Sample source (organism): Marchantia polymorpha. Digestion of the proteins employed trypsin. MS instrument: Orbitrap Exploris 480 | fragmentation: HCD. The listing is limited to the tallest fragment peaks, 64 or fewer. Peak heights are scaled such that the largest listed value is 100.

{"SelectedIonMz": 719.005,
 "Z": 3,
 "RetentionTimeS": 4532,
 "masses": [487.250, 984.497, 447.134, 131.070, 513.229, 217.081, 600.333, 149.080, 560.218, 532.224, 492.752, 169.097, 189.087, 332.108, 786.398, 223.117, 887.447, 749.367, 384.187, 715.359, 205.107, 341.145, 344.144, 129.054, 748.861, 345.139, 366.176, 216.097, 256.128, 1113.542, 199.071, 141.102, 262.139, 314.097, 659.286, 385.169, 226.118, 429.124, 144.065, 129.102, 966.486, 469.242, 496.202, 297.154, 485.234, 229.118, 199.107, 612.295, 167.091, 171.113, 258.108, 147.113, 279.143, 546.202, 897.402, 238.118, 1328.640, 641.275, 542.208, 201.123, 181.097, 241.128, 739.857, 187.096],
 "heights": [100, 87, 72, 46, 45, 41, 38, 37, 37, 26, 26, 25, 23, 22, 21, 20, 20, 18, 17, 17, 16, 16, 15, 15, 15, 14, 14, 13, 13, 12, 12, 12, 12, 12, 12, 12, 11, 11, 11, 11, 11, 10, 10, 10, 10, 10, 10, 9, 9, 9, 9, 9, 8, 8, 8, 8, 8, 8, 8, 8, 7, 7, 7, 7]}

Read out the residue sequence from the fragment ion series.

The neutral mass is 2153.993 Da for the 3+ precursor at m/z 719.005.

The y ladder begins at 19.018 (water plus a proton) and is read from the C-terminus:
y1 147.113: +128.095 = K
y2 262.139: +115.026 = D
y4 487.250: +225.111 = a gap that fits P + Q (order open)
y5 600.333: +113.083 = L/I
y6 715.359: +115.026 = D
y7 786.398: +71.039 = A
y8 887.447: +101.049 = T
y9 984.497: +97.050 = P
y10 1113.542: +129.045 = E
y12 1328.640: +215.098 = a gap that fits N + T, or Q + S (order open)
The gap from the last y ion to the whole peptide (MH+) is 826.36, which corresponds to an unread stretch

Series: b; read from: N-terminus; start: a proton (1.007):
b2 217.081: +216.074 = a gap that fits D + T, or E + S (order open)
b3 332.108: +115.027 = D
b4 447.134: +115.026 = D
b5 560.218: +113.084 = L/I
b6 659.286: +99.068 = V

From b 659.286, y 1328.640 and the neutral mass: 168.08 = a gap that fits A + P (order open)

These singly charged ions give only part of the sequence: [216.074]DDLV[168.08][215.098]EPTADL[225.111]DK. Read L as L or I.

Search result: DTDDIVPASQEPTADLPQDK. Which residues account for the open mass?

216.074 Da is DT, whose residues add up to 216.075.
168.08 Da is PA, whose residues add up to 168.090.
215.098 Da is SQ, whose residues add up to 215.091.
225.111 Da is PQ, whose residues add up to 225.111.
Its calculated mass is 2153.996 Da, and the precursor gives 2153.993.

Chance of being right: 0.99
Identified fragments: 129.102 y1-H2O | 141.102 internal PA-CO | 147.113 y1 | 169.097 internal PA | 171.113 internal PT-CO | 181.097 internal PT-H2O | 189.087 a2 | 199.071 b2-H2O | 199.107 internal PT | 201.123 internal DI-CO | 216.097 internal SQ | 217.081 b2 | 226.118 internal PQ | 229.118 internal DI | 238.118 internal PAS-H2O | 256.128 internal PAS | 258.108 internal QE | 262.139 y2 | 314.097 b3-H2O | 332.108 b3 | 341.145 internal PQD | 344.144 internal DDI | 345.139 internal SQE | 384.187 internal PASQ | 385.169 internal PTAD | 429.124 b4-H2O | 447.134 b4 | 469.242 y4-H2O | 487.250 y4 | 492.752 y9²⁺ | 513.229 internal PASQE | 532.224 a5 | 542.208 b5-H2O | 560.218 b5 | 600.333 y5 | 612.295 y11-H2O²⁺ | 641.275 b6-H2O | 659.286 b6 | 715.359 y6 | 739.857 y14-H2O²⁺ | 748.861 y14²⁺ | 749.367 y14²⁺ iso1 | 786.398 y7 | 887.447 y8 | 966.486 y9-H2O | 984.497 y9 | 1113.542 y10 | 1328.640 y12